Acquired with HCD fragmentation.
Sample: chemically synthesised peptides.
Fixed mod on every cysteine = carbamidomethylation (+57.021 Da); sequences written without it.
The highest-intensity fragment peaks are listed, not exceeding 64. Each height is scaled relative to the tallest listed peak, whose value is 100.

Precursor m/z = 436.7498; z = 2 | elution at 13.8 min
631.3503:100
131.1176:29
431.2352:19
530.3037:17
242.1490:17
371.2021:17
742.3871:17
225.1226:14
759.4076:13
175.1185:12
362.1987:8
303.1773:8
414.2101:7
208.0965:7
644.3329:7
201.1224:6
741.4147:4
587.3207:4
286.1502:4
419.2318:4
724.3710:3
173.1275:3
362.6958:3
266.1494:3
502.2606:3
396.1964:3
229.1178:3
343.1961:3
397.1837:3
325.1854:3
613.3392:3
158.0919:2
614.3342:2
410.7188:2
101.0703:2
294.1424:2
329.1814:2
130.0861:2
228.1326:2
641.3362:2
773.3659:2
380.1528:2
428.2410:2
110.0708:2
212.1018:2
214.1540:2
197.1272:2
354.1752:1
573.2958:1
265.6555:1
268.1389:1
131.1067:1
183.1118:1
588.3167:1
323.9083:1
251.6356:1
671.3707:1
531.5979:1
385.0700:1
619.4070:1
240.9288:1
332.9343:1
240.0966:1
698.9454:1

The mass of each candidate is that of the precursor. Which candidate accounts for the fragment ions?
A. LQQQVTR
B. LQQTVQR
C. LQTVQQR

C. Ion matches (b and y): 4 for A, 5 for B and 9 for C.

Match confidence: firm
Fragment ions: {"175.1185": "y(1)", "303.1773": "y(2)", "431.2352": "y(3)", "530.3037": "y(4)", "265.6555": "y(4)²⁺", "631.3503": "y(5)", "759.4076": "y(6)", "242.1490": "b(2)", "343.1961": "b(3)", "158.0919": "y(1)-NH3", "286.1502": "y(2)-NH3", "414.2101": "y(3)-NH3", "613.3392": "y(5)-H2O", "742.3871": "y(6)-NH3", "371.2021": "y(6)-H2O²⁺", "225.1226": "b(2)-NH3", "325.1854": "b(3)-H2O", "214.1540": "a(2)", "428.2410": "precursor-NH3²⁺", "173.1275": "internal TV-CO", "183.1118": "internal TV-H2O", "201.1224": "internal TV", "228.1326": "internal VQ", "329.1814": "internal QTV", "101.0703": "imm. Q"}